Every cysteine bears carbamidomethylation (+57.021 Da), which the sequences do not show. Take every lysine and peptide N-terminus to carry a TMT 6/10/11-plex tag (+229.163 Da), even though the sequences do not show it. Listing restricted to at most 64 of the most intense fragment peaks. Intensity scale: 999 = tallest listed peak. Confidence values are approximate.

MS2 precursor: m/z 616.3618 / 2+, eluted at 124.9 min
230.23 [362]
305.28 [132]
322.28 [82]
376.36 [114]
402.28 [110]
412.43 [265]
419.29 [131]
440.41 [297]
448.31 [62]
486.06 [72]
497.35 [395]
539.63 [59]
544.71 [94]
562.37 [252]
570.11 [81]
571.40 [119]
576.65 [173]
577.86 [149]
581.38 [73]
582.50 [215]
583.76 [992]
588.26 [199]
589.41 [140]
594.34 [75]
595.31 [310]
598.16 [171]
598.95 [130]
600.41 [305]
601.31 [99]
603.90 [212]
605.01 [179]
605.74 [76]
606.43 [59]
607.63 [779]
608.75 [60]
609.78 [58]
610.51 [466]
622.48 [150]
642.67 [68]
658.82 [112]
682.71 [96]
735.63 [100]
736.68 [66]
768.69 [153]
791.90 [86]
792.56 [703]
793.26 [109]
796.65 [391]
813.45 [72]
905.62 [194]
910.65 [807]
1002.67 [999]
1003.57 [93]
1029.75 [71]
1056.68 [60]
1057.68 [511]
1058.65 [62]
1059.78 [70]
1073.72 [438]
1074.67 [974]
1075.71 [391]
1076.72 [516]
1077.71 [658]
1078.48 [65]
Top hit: PIGLWNFR (99%)
Modifications: only the fixed ones | Chemical formula: C57[13C]4H91N14[15N]O12 | Precursor mass error: +1.2 ppm | Matched intensity: 37% | Source protein: Laminin subunit alpha-2 (Lama2, Q60675) | Protein's organism: Mus musculus | Stretches of unproven order: none
Annotation: y2-NH3 (305.28), y2 (322.28), a2 (412.43), y3-NH3 (419.29), b2 (440.41), b3 (497.35), a4 (582.50), parent-H2O^2 (607.63), b4 (610.51), y4 (622.48), y5 (735.63), y6 (792.56), b5 (796.65), y7 (905.62), b6 (910.65), a7 (1029.75), b7 (1057.68), b7 iso1 (1058.65)

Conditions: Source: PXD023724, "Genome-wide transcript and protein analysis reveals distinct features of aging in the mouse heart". Organism: Mus musculus. The sample: strain: Diversity Outbred; material: heart; mixed in run: 10 mice of ages 6, 12 and 18 months, both sexes. Protein digestion was performed with trypsin. Tandem mass spectra were obtained on Orbitrap Fusion by means of CID fragmentation. Fragment m/z values are accurate only to about 0.5.